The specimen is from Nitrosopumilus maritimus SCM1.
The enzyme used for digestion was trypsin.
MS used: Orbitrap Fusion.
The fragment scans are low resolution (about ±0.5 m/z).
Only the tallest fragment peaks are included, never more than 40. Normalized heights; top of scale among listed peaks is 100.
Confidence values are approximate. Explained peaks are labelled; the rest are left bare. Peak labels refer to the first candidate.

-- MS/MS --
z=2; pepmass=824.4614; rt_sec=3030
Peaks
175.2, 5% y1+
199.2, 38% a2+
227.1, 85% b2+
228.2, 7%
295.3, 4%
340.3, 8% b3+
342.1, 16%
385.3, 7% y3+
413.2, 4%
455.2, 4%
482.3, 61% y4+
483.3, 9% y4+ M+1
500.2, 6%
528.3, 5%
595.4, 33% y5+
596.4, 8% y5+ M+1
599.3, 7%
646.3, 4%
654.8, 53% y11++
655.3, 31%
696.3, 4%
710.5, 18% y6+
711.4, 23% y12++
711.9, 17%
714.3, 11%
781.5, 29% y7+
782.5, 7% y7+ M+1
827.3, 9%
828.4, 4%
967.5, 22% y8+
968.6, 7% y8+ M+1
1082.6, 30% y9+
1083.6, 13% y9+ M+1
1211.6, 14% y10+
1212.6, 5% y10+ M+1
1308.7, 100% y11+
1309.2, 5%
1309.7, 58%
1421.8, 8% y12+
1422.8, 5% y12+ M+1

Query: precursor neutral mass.
Multiplying (m/z − 1.00728) by 2 gives a neutral mass of 1646.908 Da.

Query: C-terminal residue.
Arginine, written R.

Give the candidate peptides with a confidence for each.
LLLPEDWADLPPLR (prob. 0.99)

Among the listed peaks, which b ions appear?
b2 and b3.

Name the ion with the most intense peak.
You are looking at y11+ at m/z 1308.7, which corresponds to the last 11 residues (PEDWADLPPLR), charge 1+.